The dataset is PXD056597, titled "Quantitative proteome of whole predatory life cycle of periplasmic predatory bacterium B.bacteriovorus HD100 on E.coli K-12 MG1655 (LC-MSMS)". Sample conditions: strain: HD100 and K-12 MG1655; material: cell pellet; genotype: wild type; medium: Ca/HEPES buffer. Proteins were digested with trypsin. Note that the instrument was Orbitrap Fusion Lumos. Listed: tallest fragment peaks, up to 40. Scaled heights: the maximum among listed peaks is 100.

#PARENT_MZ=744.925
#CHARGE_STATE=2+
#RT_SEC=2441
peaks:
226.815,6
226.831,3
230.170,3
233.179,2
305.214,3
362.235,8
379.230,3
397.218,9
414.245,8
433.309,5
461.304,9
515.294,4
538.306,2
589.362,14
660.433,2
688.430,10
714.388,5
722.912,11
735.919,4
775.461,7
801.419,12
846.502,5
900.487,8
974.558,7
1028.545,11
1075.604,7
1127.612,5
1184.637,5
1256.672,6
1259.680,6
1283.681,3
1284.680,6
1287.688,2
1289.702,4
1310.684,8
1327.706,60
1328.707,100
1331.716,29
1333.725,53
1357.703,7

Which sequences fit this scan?
[+304.2071]-GVQVSAQTPAAR
How sure: 0.99

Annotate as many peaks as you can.
414.245 [y4], 515.294 [y5], 714.388 [y7], 801.419 [y8], 900.487 [y9], 1028.545 [y10], 1127.612 [y11], 362.235 [b1], 461.304 [b2], 589.362 [b3], 688.430 [b4], 775.461 [b5], 846.502 [b6], 974.558 [b7], 1075.604 [b8], 397.218 [y4-NH3], 433.309 [a2], 660.433 [a4], 735.919 [precursor-H2O^2+], 305.214 [whole tag]

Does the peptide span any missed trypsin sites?
No missed sites.

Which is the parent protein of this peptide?
Methyl-accepting chemotaxis protein (mcp, Q6MNZ1), residues 608 to 619.

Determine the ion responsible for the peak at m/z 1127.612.
For m/z 1127.612, the assignment is y11: the last 11 residues (VQVSAQTPAAR), charge 1+.